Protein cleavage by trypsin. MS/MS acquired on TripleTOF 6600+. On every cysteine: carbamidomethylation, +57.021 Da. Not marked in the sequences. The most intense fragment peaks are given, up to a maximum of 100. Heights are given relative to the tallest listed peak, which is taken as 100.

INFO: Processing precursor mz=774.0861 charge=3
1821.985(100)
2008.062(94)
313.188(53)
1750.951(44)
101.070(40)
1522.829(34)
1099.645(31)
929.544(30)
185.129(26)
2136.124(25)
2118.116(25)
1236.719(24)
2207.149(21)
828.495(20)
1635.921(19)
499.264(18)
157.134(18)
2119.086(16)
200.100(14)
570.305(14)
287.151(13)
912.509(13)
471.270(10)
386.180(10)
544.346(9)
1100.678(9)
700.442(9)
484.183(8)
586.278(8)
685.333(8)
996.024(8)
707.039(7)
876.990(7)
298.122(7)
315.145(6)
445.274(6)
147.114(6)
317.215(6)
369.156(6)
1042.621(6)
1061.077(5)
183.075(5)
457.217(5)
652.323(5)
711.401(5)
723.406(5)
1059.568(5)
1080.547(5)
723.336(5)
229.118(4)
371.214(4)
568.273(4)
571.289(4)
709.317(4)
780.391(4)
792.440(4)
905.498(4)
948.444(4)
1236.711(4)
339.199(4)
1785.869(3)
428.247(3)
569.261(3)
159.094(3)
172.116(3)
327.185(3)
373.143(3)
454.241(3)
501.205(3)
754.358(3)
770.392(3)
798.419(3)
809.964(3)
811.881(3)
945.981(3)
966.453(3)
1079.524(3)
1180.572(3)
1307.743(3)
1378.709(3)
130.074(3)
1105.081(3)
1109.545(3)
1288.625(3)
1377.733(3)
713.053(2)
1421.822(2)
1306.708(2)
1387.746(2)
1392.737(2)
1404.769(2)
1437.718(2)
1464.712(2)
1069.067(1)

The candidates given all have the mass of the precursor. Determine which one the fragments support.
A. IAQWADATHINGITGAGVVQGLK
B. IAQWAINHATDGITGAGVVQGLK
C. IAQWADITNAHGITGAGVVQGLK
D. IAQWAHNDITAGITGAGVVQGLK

Candidate C: IAQWADITNAHGITGAGVVQGLK. Matched ions (b and y): 20 for A, 18 for B, 25 for C and 18 for D.

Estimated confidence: secure, 99%
Fragment matches:
* 101.070 = Imm-Q
* 147.114 = y1+
* 157.134 = a2+
* 159.094 = Imm-W
* 185.129 = b2+
* 229.118 = internal DI
* 287.151 = internal QW-CO
* 313.188 = b3+
* 315.145 = internal QW
* 317.215 = y3+
* 386.180 = internal AQW
* 428.247 = y4-NH3+
* 445.274 = y4+
* 457.217 = internal AQWA
* 471.270 = a4+
* 499.264 = b4+
* 544.346 = y5+
* 570.305 = b5+
* 685.333 = b6+
* 700.442 = y7+
* 711.401 = y15++
* 798.419 = b7+
* 828.495 = y9+
* 912.509 = y10-NH3+
* 929.544 = y10+
* 996.024 = y20-NH3++
* 1042.621 = y11+
* 1059.568 = y21-H2O++
* 1099.645 = y12+
* 1236.711 = y13+
* 1307.743 = y14+
* 1404.769 = y15-NH3+
* 1522.829 = y16+
* 1635.921 = y17+
* 1750.951 = y18+
* 1821.985 = y19+
* 2008.062 = y20+
* 2118.116 = y21-H2O+
* 2119.086 = y21-NH3+
* 2136.124 = y21+
* 2207.149 = y22+